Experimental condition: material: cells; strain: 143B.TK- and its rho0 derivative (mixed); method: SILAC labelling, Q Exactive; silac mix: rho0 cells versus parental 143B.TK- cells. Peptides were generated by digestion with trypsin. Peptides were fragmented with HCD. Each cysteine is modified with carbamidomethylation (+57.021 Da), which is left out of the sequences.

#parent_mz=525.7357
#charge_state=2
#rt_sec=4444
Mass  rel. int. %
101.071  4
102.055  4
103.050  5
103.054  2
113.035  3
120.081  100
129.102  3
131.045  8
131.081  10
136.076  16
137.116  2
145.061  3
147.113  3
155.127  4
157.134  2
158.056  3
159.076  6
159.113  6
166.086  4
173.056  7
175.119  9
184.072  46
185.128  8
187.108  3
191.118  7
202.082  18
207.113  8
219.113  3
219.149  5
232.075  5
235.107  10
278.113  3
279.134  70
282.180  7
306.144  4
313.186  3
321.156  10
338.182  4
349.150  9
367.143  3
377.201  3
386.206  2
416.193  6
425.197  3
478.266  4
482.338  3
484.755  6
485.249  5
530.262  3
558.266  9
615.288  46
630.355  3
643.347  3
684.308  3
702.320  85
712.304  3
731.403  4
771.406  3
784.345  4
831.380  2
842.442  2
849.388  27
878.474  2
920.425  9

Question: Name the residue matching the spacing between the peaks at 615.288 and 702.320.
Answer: Gap: 87.032 | Match: serine (S) | Residue mass: 87.032

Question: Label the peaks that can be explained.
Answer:
120.081  imm F
702.320  y6
184.072  b2-H2O
615.288  y5
849.388  y7
202.082  b2
136.076  imm Y
321.156  a3
235.107  internal FS
920.425  y8
175.119  y1
558.266  y4
349.150  b3
131.045  b1
207.113  internal FS-CO
191.118  internal AF-CO
416.193  y7-H2O++
103.050  a1
306.144  internal AFS
338.182  y2
145.061  internal SG
219.113  internal AF
425.197  y7++
684.308  y6-H2O
278.113  internal GGY
831.380  y7-H2O

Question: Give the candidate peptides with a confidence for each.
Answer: (carb)-SAFSGGYYR (almost certain, 99%)

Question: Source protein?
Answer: Mitochondrial import inner membrane translocase subunit TIM14 (DNAJC19, Q96DA6), residues 43 to 51.

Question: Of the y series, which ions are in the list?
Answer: y1, y2, y4, y5, y6, y7 and y8.

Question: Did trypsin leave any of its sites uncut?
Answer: None present.

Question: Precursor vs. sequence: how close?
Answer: By calculation the m/z is 525.7356, which means an error of +0.2 ppm.